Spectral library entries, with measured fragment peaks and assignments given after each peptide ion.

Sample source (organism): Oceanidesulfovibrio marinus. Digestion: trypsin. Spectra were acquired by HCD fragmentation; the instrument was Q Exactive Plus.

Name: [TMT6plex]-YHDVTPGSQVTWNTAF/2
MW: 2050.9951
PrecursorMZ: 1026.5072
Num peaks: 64
159.091 245 imm(W)
166.086 66 y1
173.092 120 internal-TA
188.103 50 internal-SQ-CO
216.098 345 internal-SQ
230.170 81 tag ion
237.123 48 y2
242.113 51 internal-PGS
259.140 43
260.139 82 internal-TW-CO
269.124 65 internal-NTA-H2O
270.108 45
284.103 58
287.134 75 internal-NTA
288.134 185 internal-TW
301.129 131 internal-WN
320.160 41 y3-H2O
352.161 73 internal-HDV
370.172 147 internal-PGSQ
384.166 103 internal-TWN-H2O
393.233 94 b1
402.176 160 internal-TWN
434.202 75 y4-H2O
452.211 46 y4
455.202 45
469.239 108 internal-PGSQV
485.213 58
500.258 45
503.224 53 internal-TWNT
530.291 112 b2
534.768 45 b8-H2O(2+)
543.776 69 b8(2+)
552.279 203
556.250 54
570.287 99 internal-PGSQVT
593.805 47
598.798 295 b9-H2O(2+)
607.803 322 b9(2+)
643.341 46
645.318 365 b3
657.338 315 b10(2+)
685.853 50
689.850 50
698.856 569 b11-H2O(2+)
707.861 212 b11(2+)
744.387 421 b4
769.900 150
791.895 68 b12-H2O(2+)
801.403 109
817.442 46 a5
827.425 185 b5-H2O
845.435 999 b5
849.417 53
857.922 58 b13(2+)
870.411 54
886.435 42
899.440 102 b14-H2O(2+)
999.508 67 b7
1068.531 57 b8-H2O
1086.538 73 b8
1214.600 182 b9
1313.668 226 b10
1396.704 96 b11-H2O
1414.719 89 b11
Confidence: near certain, 99%